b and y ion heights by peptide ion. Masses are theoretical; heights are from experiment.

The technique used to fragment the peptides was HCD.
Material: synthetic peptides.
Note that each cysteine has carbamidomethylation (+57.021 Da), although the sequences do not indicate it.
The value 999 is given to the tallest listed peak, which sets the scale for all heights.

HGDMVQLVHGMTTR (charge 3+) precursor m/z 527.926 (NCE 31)
(175.119 80) y1, (195.088 180) b2, (270.615 70) b5(2+), (276.167 20) y2, (310.115 70) b3,
(334.645 190) b6(2+), (351.671 839) y6(2+), (377.214 40) y3, (391.187 70) b7(2+), (401.205 110) y7(2+),
(441.155 170) b4, (457.747 40) y8(2+), (508.255 110) y4, (509.250 120) b9(2+), (521.777 60) y9(2+),
(537.761 70) b10(2+), (540.224 340) b5, (565.276 899) y5, (571.311 60) y10(2+), (603.281 20) b11(2+),
(636.831 50) y11(2+), (668.282 500) b6, (694.345 60) y12(2+), (702.335 999) y6, (704.329 20) b13(2+),
(722.855 250) y13(2+), (781.366 390) b7, (801.404 280) y7, (880.435 260) b8, (914.488 140) y8,
(1042.546 90) y9, (1141.615 10) y10

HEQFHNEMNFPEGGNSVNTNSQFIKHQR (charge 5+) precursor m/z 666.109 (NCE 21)
(175.119 10) y1, (227.103 70) b5(3+), (267.109 10) b2, (438.849 20) b10(3+), (440.236 30) y3,
(458.241 40) y11(3+), (461.694 30) b7(2+), (471.200 30) b11(3+), (491.264 50) y12(3+), (514.214 30) b12(3+),
(520.274 40) y13(3+), (522.291 20) y8(2+), (527.214 40) b8(2+), (533.221 50) b13(3+), (558.289 40) y14(3+),
(577.296 20) y15(3+), (579.312 50) y9(2+), (584.235 330) b9(2+), (596.303 80) y16(3+), (619.253 290) b16(3+),
(629.836 140) y10(2+), (657.770 739) b10(2+), (671.668 170) y18(3+), (686.858 999) y11(2+), (723.973 10) b19(3+),
(736.392 240) y12(2+), (770.817 150) b12(2+), (779.908 180) y13(2+), (799.328 70) b13(2+), (827.839 90) b14(2+),
(836.929 90) y14(2+), (865.440 60) y15(2+), (884.860 80) b15(2+), (893.951 170) y16(2+), (928.376 110) b16(2+),
(958.472 60) y17(2+), (1006.998 40) y18(2+), (1314.532 30) b10

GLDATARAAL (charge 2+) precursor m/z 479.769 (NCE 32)
(132.102 80) y1, (171.113 300) b2, (203.139 30) y2, (286.140 300) b3, (357.177 20) b4,
(414.222 10) b9(2+), (430.277 60) y4, (501.314 290) y5, (602.362 599) y6, (673.399 519) y7,
(685.363 40) b7, (756.400 60) b8, (788.426 999) y8, (827.437 60) b9

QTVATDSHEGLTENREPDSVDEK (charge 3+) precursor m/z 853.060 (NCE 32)
(147.113 433) y1, (230.114 633) b2, (276.155 999) y2, (329.182 166) b3, (391.182 466) y3,
(400.219 67) b4, (490.251 67) y4, (577.283 533) y5, (594.778 166) y10(2+), (685.315 67) b13(2+),
(709.823 133) y12(2+), (789.362 366) y7, (794.876 333) y14(2+), (859.397 333) y15(2+), (918.405 67) y8,
(927.927 266) y16(2+), (971.443 500) y17(2+), (1026.449 100) b10, (1028.956 400) y18(2+), (1079.480 599) y19(2+),
(1114.999 833) y20(2+), (1141.512 166) b21(2+), (1164.533 500) y21(2+), (1188.549 100) y10, (1206.033 100) b22(2+),
(1215.057 100) y22(2+), (1317.592 67) y11, (1369.623 100) b13, (1418.639 100) y12, (1588.745 166) y14